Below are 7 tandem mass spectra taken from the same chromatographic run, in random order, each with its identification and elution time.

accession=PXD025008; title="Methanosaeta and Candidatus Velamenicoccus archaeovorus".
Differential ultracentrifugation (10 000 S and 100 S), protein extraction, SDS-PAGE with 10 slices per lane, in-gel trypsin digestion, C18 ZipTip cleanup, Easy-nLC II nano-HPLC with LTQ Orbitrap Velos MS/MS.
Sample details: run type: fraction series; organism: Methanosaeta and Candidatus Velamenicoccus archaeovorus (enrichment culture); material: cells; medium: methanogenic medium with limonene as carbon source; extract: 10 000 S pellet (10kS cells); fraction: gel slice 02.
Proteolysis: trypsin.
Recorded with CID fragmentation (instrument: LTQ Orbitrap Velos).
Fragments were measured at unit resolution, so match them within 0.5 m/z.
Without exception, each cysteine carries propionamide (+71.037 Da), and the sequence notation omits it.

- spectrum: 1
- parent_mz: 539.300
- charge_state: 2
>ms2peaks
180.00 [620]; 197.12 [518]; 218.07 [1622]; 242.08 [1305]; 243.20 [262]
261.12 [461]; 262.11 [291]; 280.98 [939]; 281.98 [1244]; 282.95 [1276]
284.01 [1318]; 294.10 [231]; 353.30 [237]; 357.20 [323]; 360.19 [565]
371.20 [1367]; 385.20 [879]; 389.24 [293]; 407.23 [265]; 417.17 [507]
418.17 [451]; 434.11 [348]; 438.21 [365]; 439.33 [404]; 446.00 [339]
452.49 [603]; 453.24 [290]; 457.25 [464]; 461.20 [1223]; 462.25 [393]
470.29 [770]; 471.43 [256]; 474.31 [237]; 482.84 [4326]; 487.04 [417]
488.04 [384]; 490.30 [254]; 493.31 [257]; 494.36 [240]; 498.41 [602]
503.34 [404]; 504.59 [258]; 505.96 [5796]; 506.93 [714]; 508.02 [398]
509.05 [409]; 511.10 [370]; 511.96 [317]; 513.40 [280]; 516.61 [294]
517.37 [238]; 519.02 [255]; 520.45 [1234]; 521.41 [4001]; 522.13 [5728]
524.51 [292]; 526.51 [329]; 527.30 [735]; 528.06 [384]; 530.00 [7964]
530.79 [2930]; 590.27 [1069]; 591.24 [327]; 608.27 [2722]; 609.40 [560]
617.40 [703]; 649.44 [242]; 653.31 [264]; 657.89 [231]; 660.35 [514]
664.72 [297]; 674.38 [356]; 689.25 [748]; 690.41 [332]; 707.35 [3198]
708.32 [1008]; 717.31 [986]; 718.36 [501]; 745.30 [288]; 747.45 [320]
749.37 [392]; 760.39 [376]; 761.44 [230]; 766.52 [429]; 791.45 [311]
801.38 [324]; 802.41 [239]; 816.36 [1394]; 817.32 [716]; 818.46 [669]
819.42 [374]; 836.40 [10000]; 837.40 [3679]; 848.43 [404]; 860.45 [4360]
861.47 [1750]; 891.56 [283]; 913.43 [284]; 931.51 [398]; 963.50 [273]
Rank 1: IKEVFGADAK, 0.99
Peak identities:
| m/z | ion |
|---|---|
| 218.07 | y2 |
| 461.20 | y5 |
| 608.27 | y6 |
| 707.35 | y7 |
| 836.40 | y8 |
| 482.84 | y9²⁺ |
| 242.08 | b2 |
| 371.20 | b3 |
| 470.29 | b4 |
| 617.40 | b5 |
| 674.38 | b6 |
| 745.30 | b7 |
| 860.45 | b8 |
| 931.51 | b9 |
| 590.27 | y6-H2O |
| 453.24 | b4-NH3 |
| 913.43 | b9-H2O |
| 530.00 | precursor-H2O²⁺ |
| 462.25 | y5+i |
| 471.43 | b4+i |
| 609.40 | y6+i |
| 708.32 | y7+i |
| 837.40 | y8+i |
| 861.47 | b8+i |
Elution time: 21.5 minutes

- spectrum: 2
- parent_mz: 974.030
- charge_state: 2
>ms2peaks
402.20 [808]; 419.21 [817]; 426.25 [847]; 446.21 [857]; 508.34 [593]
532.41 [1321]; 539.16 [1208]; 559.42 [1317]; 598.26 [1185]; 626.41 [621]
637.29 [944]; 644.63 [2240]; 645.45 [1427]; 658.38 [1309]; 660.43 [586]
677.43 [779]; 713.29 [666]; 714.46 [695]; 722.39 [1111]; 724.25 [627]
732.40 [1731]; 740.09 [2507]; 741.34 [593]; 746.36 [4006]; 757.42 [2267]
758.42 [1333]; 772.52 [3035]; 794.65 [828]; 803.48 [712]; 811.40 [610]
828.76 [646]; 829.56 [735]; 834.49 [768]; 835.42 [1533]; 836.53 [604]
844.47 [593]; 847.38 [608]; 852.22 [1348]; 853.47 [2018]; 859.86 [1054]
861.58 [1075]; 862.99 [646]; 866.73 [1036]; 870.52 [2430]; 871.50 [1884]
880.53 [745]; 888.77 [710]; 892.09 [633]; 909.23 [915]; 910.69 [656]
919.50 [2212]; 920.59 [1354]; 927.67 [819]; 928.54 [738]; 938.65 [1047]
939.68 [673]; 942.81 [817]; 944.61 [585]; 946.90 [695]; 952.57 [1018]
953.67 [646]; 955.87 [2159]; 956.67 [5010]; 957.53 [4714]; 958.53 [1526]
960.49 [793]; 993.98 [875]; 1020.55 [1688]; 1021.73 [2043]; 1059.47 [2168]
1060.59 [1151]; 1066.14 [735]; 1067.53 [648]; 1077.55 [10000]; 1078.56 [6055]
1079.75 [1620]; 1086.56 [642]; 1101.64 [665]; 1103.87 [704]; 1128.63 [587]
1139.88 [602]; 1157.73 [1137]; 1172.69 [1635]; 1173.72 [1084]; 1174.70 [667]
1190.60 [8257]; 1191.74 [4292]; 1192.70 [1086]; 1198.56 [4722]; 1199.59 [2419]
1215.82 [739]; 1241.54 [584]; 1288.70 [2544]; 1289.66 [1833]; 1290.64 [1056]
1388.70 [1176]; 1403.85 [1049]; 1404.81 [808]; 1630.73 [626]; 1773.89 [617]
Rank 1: LDITTNVLGTFNVLEAAR, 0.99
Peak identities:
| m/z | ion |
|---|---|
| 446.21 | y4 |
| 559.42 | y5 |
| 772.52 | y7 |
| 919.50 | y8 |
| 1020.55 | y9 |
| 1077.55 | y10 |
| 1190.60 | y11 |
| 1403.85 | y13 |
| 803.48 | y15²⁺ |
| 757.42 | b7 |
| 870.52 | b8 |
| 1388.70 | b13 |
| 1630.73 | b15 |
| 1172.69 | y11-H2O |
| 426.25 | b4-NH3 |
| 853.47 | b8-NH3 |
| 658.38 | b6 or y6 |
| 758.42 | b7+i |
| 920.59 | y8+i |
| 1078.56 | y10+i |
| 1173.72 | y11-H2O+i |
| 1191.74 | y11+i |
| 1404.81 | y13+i |
Elution time: 75.1 minutes

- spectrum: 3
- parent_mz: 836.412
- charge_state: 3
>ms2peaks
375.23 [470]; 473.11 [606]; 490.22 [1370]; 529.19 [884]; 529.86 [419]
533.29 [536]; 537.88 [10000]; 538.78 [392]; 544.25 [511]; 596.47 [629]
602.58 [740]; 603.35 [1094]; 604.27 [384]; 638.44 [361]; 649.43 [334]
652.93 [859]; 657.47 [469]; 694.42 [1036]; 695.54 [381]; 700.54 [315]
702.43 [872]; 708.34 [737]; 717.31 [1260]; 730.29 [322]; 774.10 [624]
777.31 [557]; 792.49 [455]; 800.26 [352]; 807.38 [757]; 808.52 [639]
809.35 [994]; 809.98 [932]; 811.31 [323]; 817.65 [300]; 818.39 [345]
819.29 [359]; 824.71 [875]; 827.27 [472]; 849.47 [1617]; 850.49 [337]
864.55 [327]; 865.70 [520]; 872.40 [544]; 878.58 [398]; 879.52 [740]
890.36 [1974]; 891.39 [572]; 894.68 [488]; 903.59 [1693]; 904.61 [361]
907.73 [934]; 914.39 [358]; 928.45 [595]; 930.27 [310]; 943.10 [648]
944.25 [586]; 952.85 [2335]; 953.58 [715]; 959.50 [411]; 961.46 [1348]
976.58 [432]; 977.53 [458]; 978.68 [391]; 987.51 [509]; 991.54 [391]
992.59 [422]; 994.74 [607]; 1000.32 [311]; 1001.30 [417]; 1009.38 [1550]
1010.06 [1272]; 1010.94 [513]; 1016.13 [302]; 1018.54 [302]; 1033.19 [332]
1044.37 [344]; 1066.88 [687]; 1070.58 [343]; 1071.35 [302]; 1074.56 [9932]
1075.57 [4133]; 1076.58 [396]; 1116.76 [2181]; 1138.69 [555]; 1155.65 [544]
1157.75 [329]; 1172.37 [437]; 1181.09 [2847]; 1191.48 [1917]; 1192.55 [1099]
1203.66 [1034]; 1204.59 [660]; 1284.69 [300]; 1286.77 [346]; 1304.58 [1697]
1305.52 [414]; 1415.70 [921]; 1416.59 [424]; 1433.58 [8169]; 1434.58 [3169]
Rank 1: VFTGDQELADDLEPQFVLDVEK, 0.99
Peak identities:
| m/z | ion |
|---|---|
| 375.23 | y3 |
| 490.22 | y4 |
| 603.35 | y5 |
| 702.43 | y6 |
| 849.47 | y7 |
| 977.53 | y8 |
| 1074.56 | y9 |
| 537.88 | y9²⁺ |
| 1203.66 | y10 |
| 809.35 | y14²⁺ |
| 777.31 | b7 |
| 890.36 | b8 |
| 961.46 | b9 |
| 1191.48 | b11 |
| 1304.58 | b12 |
| 652.93 | b12²⁺ |
| 1433.58 | b13 |
| 717.31 | b13²⁺ |
| 903.59 | b16²⁺ |
| 952.85 | b17²⁺ |
| 1009.38 | b18²⁺ |
| 1116.76 | b20²⁺ |
| 1181.09 | b21²⁺ |
| 959.50 | y8-H2O |
| 872.40 | b8-H2O |
| 1415.70 | b13-H2O |
| 604.27 | y5+i |
| 850.49 | y7+i |
| 891.39 | b8+i |
| 1075.57 | y9+i |
| 1192.55 | b11+i |
| 1305.52 | b12+i |
| 1434.58 | b13+i |
Elution time: 74.2 minutes

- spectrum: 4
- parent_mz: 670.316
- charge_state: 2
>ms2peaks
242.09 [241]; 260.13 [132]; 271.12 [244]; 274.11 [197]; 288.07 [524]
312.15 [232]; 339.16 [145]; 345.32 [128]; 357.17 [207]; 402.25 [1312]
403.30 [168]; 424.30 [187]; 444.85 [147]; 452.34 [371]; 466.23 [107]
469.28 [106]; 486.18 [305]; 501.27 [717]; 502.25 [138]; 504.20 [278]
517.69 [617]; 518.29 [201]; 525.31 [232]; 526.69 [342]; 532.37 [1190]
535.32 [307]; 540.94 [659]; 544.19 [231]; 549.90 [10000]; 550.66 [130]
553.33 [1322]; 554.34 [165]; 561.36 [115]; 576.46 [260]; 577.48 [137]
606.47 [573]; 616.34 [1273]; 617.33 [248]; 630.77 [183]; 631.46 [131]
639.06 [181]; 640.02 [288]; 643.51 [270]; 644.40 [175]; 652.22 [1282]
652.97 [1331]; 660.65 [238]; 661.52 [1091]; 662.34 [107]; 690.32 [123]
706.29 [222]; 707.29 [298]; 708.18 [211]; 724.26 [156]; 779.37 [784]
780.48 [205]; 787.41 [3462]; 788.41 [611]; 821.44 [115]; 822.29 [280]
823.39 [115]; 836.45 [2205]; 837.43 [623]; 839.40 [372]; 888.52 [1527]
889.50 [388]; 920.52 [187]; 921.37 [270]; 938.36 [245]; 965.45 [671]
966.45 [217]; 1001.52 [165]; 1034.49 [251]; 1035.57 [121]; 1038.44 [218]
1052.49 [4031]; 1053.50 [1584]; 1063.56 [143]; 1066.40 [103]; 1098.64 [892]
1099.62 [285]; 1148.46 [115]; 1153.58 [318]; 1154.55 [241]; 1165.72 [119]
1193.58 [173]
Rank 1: WTSEGYDVGAVR, 0.99
Peak identities:
| m/z | ion |
|---|---|
| 402.25 | y4 |
| 501.27 | y5 |
| 616.34 | y6 |
| 779.37 | y7 |
| 836.45 | y8 |
| 965.45 | y9 |
| 1052.49 | y10 |
| 1153.58 | y11 |
| 288.07 | b2 |
| 504.20 | b4 |
| 839.40 | b7 |
| 938.36 | b8 |
| 1034.49 | y10-H2O |
| 357.17 | b3-H2O |
| 486.18 | b4-H2O |
| 706.29 | b6-H2O |
| 1038.44 | a10 |
| 661.52 | precursor-H2O²⁺ |
| 403.30 | y4+i |
| 502.25 | y5+i |
| 617.33 | y6+i |
| 780.48 | y7+i |
| 837.43 | y8+i |
| 966.45 | y9+i |
| 1053.50 | y10+i |
| 1154.55 | y11+i |
Elution time: 37.2 minutes

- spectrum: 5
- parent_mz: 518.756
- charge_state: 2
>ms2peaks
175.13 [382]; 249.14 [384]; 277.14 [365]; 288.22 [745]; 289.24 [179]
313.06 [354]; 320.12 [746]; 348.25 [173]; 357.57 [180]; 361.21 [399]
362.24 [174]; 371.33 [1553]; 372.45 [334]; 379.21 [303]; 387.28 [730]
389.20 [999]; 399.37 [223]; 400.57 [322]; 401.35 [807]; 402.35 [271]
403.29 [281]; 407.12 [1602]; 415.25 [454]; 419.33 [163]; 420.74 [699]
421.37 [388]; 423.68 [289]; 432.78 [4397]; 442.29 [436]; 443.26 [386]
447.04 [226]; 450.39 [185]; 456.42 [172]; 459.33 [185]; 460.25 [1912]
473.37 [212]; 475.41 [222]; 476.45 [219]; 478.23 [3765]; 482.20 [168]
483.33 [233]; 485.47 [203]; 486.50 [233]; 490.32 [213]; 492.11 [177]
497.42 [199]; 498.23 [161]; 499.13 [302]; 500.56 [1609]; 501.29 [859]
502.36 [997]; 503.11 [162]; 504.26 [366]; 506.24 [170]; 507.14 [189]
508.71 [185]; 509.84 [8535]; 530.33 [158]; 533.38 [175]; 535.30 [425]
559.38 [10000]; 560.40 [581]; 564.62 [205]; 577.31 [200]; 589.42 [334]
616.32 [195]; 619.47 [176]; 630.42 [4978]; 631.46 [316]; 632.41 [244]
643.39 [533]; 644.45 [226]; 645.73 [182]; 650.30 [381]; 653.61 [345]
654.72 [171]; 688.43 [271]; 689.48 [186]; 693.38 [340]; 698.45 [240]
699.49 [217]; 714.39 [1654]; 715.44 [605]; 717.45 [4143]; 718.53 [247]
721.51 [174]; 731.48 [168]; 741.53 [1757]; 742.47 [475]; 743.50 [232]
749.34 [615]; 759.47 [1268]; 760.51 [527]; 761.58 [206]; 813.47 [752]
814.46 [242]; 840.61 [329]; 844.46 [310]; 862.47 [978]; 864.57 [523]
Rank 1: GDFSAGDVLR, 0.99
Peak identities:
| m/z | ion |
|---|---|
| 175.13 | y1 |
| 288.22 | y2 |
| 387.28 | y3 |
| 502.36 | y4 |
| 559.38 | y5 |
| 630.42 | y6 |
| 717.45 | y7 |
| 864.57 | y8 |
| 432.78 | y8²⁺ |
| 320.12 | b3 |
| 407.12 | b4 |
| 478.23 | b5 |
| 535.30 | b6 |
| 650.30 | b7 |
| 749.34 | b8 |
| 862.47 | b9 |
| 389.20 | b4-H2O |
| 460.25 | b5-H2O |
| 844.46 | b9-H2O |
| 379.21 | a4 |
| 509.84 | precursor-H2O²⁺ |
| 560.40 | y5+i |
| 631.46 | y6+i |
| 718.53 | y7+i |
Elution time: 40.5 minutes

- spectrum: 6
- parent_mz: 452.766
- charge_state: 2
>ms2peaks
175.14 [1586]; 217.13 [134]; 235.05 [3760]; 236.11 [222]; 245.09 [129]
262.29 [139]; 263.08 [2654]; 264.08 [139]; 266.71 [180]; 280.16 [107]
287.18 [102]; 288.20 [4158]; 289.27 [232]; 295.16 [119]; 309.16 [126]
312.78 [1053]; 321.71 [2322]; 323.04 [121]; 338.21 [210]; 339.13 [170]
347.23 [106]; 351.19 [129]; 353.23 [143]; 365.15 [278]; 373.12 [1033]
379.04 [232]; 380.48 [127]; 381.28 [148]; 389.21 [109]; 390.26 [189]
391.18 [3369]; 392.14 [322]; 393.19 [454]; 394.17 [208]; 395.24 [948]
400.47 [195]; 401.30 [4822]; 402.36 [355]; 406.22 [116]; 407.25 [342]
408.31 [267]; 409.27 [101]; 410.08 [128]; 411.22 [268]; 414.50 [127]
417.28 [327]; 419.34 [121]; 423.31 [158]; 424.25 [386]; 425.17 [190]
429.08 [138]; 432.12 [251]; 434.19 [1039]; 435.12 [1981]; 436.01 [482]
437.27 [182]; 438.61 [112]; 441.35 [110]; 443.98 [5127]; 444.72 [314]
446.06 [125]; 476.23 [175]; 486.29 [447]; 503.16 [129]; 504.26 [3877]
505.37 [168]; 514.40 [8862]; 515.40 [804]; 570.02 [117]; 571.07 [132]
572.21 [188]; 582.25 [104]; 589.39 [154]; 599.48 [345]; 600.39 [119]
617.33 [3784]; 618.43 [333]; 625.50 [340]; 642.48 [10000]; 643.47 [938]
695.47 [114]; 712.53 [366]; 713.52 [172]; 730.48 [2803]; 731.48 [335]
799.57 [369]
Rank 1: DFQLLLR, 0.99
Peak identities:
| m/z | ion |
|---|---|
| 175.14 | y1 |
| 288.20 | y2 |
| 401.30 | y3 |
| 514.40 | y4 |
| 642.48 | y5 |
| 321.71 | y5²⁺ |
| 395.24 | y6²⁺ |
| 263.08 | b2 |
| 391.18 | b3 |
| 504.26 | b4 |
| 617.33 | b5 |
| 730.48 | b6 |
| 625.50 | y5-NH3 |
| 373.12 | b3-H2O |
| 486.29 | b4-H2O |
| 712.53 | b6-H2O |
| 235.05 | a2 |
| 443.98 | precursor-H2O²⁺ |
| 392.14 | b3+i |
| 402.36 | y3+i |
| 505.37 | b4+i |
| 515.40 | y4+i |
| 618.43 | b5+i |
| 643.47 | y5+i |
| 713.52 | b6-H2O+i |
| 731.48 | b6+i |
Elution time: 59.5 minutes

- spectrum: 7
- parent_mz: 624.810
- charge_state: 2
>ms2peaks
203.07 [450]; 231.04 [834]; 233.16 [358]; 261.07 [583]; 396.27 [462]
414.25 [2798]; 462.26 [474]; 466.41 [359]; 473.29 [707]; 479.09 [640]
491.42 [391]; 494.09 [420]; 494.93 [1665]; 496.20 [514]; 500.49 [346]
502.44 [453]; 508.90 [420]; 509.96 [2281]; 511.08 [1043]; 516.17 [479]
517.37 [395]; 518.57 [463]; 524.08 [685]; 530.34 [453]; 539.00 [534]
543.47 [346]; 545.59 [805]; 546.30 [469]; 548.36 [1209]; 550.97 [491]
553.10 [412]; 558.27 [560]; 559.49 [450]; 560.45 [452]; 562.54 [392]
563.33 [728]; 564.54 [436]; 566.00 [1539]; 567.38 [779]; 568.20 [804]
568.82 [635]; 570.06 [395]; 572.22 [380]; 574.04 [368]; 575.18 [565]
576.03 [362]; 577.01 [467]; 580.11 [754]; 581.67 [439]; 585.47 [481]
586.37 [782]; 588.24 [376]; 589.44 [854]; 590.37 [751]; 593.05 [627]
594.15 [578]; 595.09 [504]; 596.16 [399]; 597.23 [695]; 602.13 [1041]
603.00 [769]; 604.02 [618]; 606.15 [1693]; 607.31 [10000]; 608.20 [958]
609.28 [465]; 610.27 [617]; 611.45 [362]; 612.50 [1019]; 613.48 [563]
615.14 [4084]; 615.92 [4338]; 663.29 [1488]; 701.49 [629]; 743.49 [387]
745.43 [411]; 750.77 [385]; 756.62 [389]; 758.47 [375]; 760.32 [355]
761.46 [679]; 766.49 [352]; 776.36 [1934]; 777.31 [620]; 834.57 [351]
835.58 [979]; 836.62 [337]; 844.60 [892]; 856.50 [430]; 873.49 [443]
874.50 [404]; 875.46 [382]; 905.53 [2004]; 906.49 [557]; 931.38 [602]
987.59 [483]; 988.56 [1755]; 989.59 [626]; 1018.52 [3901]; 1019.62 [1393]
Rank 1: VMIELDGTENK, 0.99
Peak identities:
| m/z | ion |
|---|---|
| 261.07 | y2 |
| 548.36 | y5 |
| 663.29 | y6 |
| 776.36 | y7 |
| 905.53 | y8 |
| 1018.52 | y9 |
| 509.96 | y9²⁺ |
| 231.04 | b2 |
| 586.37 | b5 |
| 701.49 | b6 |
| 988.56 | b9 |
| 530.34 | y5-H2O |
| 568.20 | b5-H2O |
| 203.07 | a2 |
| 615.92 | precursor-H2O²⁺ |
| 777.31 | y7+i |
| 906.49 | y8+i |
| 989.59 | b9+i |
| 1019.62 | y9+i |
Elution time: 38.8 minutes